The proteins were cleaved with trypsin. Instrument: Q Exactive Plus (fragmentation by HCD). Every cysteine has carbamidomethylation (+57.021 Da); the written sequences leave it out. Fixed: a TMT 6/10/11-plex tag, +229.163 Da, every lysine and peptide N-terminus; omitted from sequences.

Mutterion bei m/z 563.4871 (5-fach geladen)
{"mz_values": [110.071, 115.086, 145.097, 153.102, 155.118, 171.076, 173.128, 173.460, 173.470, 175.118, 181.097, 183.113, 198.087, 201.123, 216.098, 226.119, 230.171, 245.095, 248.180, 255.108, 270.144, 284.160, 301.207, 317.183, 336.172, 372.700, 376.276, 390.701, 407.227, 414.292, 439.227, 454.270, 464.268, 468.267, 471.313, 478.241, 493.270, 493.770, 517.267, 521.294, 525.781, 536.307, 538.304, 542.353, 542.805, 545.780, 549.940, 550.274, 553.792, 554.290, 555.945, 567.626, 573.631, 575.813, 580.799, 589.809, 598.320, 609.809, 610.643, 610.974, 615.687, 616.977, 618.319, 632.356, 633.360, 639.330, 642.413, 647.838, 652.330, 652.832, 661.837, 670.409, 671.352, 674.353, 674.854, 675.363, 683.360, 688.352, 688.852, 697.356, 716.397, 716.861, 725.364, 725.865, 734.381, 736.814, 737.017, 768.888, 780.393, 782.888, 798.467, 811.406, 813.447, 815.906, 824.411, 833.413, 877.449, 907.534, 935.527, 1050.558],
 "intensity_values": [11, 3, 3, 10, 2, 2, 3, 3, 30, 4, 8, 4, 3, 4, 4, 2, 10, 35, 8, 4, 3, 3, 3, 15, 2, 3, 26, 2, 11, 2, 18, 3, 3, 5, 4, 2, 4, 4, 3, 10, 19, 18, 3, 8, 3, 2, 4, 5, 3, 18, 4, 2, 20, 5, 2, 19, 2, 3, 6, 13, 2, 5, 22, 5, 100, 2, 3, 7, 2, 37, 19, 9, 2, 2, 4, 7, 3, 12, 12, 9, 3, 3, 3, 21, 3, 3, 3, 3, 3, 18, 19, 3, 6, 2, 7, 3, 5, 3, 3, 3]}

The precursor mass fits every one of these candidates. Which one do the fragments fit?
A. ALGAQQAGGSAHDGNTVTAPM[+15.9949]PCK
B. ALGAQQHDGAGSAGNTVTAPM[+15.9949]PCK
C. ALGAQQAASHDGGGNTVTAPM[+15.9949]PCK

Best fit: B
b and y ions with a match: 18 for A, 26 for B and 18 for C.

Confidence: firm
Explained peaks: 110.071 -> immonium H, 173.128 -> int. TV-CO, 183.113 -> int. TV-H2O, 198.087 -> int. NT-H2O, 201.123 -> int. TV, 216.098 -> int. NT, 230.171 -> tag ion, 245.095 -> int. PM[+15.9949], 270.144 -> int. TAP, 301.207 -> b1, 317.183 -> y3 2+, 376.276 -> y1, 390.701 -> y4 2+, 407.227 -> y5-CH4SO 2+, 414.292 -> b2, 439.227 -> y5 2+, 468.267 -> b7 2+, 471.313 -> b3, 517.267 -> b8-NH3 2+, 525.781 -> b8 2+, 536.307 -> y2, 542.353 -> b4, 545.780 -> b9-NH3 2+, 554.290 -> b9 2+, 580.799 -> b10-H2O 2+, 589.809 -> b10 2+, 609.809 -> b11-NH3 2+, 618.319 -> b11 2+, 633.360 -> y3, 642.413 -> a5, 652.832 -> b12-H2O 2+, 661.837 -> b12 2+, 670.409 -> b5, 688.352 -> b13-H2O 2+, 688.852 -> b13-H2O 2+ isotope, 697.356 -> b13 2+, 716.397 -> y4-CH4SO, 716.861 -> b14-H2O 2+, 725.865 -> b14 2+, 780.393 -> y4, 782.888 -> b15 2+, 798.467 -> b6, 813.447 -> y5-CH4SO, 824.411 -> b16-H2O 2+, 833.413 -> b16 2+, 877.449 -> y5, 907.534 -> a7, 935.527 -> b7, 1050.558 -> b8